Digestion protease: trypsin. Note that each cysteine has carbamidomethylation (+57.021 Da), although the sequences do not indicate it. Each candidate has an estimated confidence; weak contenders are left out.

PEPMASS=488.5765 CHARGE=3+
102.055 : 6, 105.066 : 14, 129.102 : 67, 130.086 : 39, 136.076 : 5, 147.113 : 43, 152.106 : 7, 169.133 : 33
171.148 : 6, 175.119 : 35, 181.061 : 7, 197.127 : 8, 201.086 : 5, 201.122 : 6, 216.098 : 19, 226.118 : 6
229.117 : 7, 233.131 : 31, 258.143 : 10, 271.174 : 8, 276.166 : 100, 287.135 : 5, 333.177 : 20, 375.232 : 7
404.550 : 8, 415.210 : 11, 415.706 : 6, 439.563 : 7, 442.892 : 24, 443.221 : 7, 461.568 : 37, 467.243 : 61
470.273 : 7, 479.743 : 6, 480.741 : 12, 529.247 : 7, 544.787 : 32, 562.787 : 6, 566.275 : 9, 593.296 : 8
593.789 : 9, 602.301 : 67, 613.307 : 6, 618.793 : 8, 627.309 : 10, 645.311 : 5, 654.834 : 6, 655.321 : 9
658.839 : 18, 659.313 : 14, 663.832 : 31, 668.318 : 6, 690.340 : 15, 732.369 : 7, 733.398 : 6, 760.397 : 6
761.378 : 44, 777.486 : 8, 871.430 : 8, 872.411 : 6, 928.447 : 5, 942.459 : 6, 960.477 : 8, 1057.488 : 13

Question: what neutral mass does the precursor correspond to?
Take the m/z, subtract 1.00728, multiply what remains by 3, and you get 1462.708 Da.

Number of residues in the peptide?
The peptide is 12 residues long.

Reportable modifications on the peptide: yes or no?
Yes. What should be reported: oxidation on M1.

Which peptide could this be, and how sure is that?
M[Oxidation]IDKNLREDGEK, 99%

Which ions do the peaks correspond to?
imm. E	102.06
y1-18	129.10
y1-17	130.09
y1	147.11
b2-64	197.13
a2	233.13
y2-18	258.14
y3	333.18
y7-17^2+	415.21
y11^3+	439.56
parent-64^3+	467.24
y8^2+	480.74
y9^2+	544.79
b9^2+	566.28
y10-18^2+	593.30
y10-17^2+	593.79
y10^2+	602.30
y11^2+	658.84
b11^2+	659.31
y8-18	942.46
y8	960.48